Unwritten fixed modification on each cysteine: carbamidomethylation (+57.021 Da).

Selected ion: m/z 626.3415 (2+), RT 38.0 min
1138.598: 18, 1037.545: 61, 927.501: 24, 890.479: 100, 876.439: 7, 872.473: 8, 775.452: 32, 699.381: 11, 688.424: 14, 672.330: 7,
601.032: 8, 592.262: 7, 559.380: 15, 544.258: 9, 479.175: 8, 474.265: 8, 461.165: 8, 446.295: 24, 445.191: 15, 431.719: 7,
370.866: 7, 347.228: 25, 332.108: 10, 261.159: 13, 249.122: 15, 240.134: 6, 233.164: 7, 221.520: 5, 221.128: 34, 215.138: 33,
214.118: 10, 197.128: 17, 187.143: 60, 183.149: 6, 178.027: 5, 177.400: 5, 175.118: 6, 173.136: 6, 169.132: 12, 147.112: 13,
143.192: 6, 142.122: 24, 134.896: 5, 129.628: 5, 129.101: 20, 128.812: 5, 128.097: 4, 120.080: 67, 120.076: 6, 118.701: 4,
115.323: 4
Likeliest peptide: ITFN(+0.98)SEIVSLK - confident
Mods: deamidation on N4
Molecular formula: C57H94N12O19
Calculated monoisotopic mass: 1250.6758 Da
Precursor error: -5.9 ppm
Explained intensity: 70%
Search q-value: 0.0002
Organism: Flavobacterium johnsoniae
Observed mass: 1250.668 Da
Residues the ladder does not order: S9-L10
Peak annotations:
immonium F 120.08
y1-H2O 129.10
y1 147.11
a2 187.14
b2-H2O 197.13
b2 215.14
int TF-CO 221.13
int TF 249.12
int N(+0.98)SE 332.11
y3 347.23
int N(+0.98)SEI 445.19
y4 446.30
int FN(+0.98)SE 479.18
y5 559.38
y6 688.42
y7 775.45
y8-H2O 872.47
y8 890.48
y9 1037.55
y10 1138.60

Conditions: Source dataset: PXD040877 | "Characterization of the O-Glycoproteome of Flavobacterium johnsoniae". The material is from Flavobacterium johnsoniae UW101. Experimental condition: strain: UW101; material: soluble fraction; extract: SDS-PAGE gel bands, trypsin digest. The enzyme used for digestion was trypsin. For these measurements the instrument was Orbitrap Fusion Lumos.